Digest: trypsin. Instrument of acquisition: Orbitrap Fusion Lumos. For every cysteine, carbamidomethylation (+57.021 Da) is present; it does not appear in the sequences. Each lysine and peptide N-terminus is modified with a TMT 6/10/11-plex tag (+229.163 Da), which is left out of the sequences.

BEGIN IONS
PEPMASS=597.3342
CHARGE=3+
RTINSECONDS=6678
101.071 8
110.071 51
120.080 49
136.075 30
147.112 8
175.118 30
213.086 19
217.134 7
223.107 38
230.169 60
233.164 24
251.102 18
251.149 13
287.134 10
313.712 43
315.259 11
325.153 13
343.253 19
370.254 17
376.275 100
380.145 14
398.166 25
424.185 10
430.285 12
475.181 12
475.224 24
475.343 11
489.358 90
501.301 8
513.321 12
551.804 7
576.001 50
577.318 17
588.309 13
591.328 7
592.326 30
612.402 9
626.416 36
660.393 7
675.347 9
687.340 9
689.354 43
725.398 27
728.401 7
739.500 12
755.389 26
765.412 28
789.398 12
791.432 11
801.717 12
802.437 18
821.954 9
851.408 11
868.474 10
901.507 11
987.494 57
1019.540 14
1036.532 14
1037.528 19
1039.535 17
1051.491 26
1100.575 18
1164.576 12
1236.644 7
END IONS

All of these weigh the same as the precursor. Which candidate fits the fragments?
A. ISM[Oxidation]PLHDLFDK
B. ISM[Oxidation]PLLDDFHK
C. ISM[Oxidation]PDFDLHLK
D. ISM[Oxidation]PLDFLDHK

The answer is C. Tally of matched b and y ions: 5 for A, 5 for B, 13 for C and 4 for D.

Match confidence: 99%
Fragment matches: 376.275: y1 | 489.358: y2 | 230.169: intact tag | 987.494: b7-64 | 110.071: H immonium | 576.001: p-64^3 | 120.080: F immonium | 313.712: y3^2 | 626.416: y3 | 725.398: b5-64 | 1051.491: b7 | 343.253: b1 | 1100.575: b8-64 | 370.254: y4^2 | 577.318: b3 | 475.181: PDFD internal | 1164.576: b8 | 430.285: b2 | 739.500: y4 | 789.398: b5 | 513.321: b3-64 | 315.259: a1 | 501.301: y6^2 | 591.328: p-18^3